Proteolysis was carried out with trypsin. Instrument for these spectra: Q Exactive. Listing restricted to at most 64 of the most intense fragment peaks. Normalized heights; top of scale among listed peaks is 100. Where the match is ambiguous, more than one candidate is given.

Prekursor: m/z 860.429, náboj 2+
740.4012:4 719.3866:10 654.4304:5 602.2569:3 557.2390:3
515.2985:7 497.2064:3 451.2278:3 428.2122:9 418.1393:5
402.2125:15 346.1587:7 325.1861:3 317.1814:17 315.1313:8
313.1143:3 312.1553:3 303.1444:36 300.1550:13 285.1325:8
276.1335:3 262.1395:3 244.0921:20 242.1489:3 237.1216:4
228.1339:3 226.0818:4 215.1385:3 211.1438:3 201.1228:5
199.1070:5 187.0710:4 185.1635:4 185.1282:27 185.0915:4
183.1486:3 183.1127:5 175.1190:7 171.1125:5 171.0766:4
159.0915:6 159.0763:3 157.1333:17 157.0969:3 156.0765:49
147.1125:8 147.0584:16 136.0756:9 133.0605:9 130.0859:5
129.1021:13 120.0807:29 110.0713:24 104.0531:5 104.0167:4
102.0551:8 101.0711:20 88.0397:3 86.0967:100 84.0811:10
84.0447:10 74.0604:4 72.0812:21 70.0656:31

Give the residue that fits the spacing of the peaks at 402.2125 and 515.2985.
The peaks are 113.0860 apart, matching leucine or isoleucine (L/I) with residue mass 113.0841.

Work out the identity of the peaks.
72.0812 Imm-V; 74.0604 Imm-T; 84.0447 Imm-Q-NH3; 86.0967 Imm-L/I; 88.0397 Imm-D; 101.0711 Imm-Q; 110.0713 Imm-H; 120.0807 Imm-F; 156.0765 y1; 157.1333 a2; 159.0763 internal-TG; 171.1125 internal-GL; 185.1282 b2; 187.0710 internal-AD; 242.1489 internal-LQ; 244.0921 internal-DQ; 285.1325 y2-H2O; 300.1550 b3; 303.1444 y2; 315.1313 internal-ADQ; 402.2125 y3; 418.1393 internal-DQC[+71.0371]; 428.2122 b4; 515.2985 y4; 602.2569 b5; 719.3866 y6

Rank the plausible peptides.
{"LADQC[+71.0371]TGLQGFLVFH": "99%"}